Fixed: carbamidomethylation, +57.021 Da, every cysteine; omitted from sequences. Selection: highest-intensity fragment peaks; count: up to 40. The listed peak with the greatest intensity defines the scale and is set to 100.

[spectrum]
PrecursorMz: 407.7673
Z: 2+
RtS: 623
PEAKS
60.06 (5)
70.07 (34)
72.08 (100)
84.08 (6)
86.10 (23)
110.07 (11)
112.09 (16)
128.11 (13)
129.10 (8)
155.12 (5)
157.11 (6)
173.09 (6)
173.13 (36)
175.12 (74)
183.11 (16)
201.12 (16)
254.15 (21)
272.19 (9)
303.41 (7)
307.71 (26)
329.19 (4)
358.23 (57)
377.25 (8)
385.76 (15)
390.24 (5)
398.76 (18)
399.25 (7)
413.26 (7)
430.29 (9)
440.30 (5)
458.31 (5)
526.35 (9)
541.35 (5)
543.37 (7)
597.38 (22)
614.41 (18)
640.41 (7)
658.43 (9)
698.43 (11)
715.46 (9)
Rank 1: VTAIVRR (almost certain, 99%)
Chemical formula: C35H67N13O9
Organism: Candidatus Nitrospira
Residues whose order the peaks leave open: V5-R6
Fragment matches:
* 72.08 = immonium V
* 175.12 = y1
* 358.23 = y6^2+
* 173.13 = a2
* 307.71 = y5^2+
* 86.10 = immonium L/I
* 597.38 = y5-17
* 254.15 = b3-18
* 398.76 = prec-18^2+
* 614.41 = y5
* 201.12 = b2
* 112.09 = immonium R-17
* 183.11 = b2-18
* 698.43 = y6-17
* 715.46 = y6
* 272.19 = y4^2+
* 430.29 = y3
* 526.35 = y4-17
* 413.26 = y3-17
* 543.37 = y4
* 399.25 = prec-17^2+
* 640.41 = b6
* 173.09 = int TA
* 157.11 = y1-18
* 440.30 = int AIVR

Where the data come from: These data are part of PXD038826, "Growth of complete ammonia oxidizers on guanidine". The sample under study is from Candidatus Nitrospira inopinata. The protease used was trypsin. Spectra were acquired by HCD fragmentation; the instrument was Q Exactive HF.